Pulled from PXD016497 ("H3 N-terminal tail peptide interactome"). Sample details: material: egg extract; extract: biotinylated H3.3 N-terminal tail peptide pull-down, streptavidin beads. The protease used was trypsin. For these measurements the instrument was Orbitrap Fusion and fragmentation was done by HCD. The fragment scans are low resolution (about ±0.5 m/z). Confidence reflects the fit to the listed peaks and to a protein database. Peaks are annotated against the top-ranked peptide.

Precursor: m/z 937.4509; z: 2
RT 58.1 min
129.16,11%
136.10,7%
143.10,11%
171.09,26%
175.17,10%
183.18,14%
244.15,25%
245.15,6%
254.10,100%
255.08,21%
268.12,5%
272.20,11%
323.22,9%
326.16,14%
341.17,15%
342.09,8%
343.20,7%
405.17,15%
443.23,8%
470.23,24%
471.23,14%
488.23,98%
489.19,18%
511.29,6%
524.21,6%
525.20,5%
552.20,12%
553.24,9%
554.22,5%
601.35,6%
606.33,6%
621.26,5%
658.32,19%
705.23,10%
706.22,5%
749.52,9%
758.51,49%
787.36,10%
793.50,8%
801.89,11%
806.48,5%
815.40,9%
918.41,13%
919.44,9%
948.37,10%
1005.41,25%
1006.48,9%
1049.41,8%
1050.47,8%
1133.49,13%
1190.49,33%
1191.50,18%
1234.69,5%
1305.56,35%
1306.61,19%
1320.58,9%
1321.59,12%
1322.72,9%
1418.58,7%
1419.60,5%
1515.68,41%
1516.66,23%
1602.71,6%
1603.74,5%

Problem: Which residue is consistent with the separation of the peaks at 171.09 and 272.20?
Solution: The spacing of 101.11 matches threonine (T), whose residue mass is 101.05.

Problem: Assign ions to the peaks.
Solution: 175.17 y1, 488.23 y4, 601.35 y5, 658.32 y6, 787.36 y7, 918.41 y8, 1005.41 y9, 1133.49 y10, 1190.49 y11, 1305.56 y12, 1418.58 y13, 1515.68 y14, 758.51 y14^2, 1602.71 y15, 801.89 y15^2, 171.09 b2, 272.20 b3, 470.23 y4-18, 749.52 y14-18^2, 254.10 b3-18, 341.17 b4-18, 143.10 a2, 244.15 a3, 489.19 y4 13C, 919.44 y8 13C, 1006.48 y9 13C, 1191.50 y11 13C, 1306.61 y12 13C, 1419.60 y13 13C, 1516.66 y14 13C, 1603.74 y15 13C

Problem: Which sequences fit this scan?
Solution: GITSPIDGQSMEGIPSER
Reliability: 99%

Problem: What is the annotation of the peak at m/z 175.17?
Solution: The annotation at m/z 175.17 is y1, which stands for the last residue (R), charge 1+.

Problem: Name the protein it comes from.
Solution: Zinc finger FYVE domain-containing protein (zfyve16.S, A0A1L8HRD4), residues 1295 to 1312 (shared; other genes: 1).

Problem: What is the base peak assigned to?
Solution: At m/z 254.10: b3-18, corresponding to the first 3 residues (GIT), charge 1+ after loss of water.

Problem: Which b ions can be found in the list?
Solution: b2 and b3.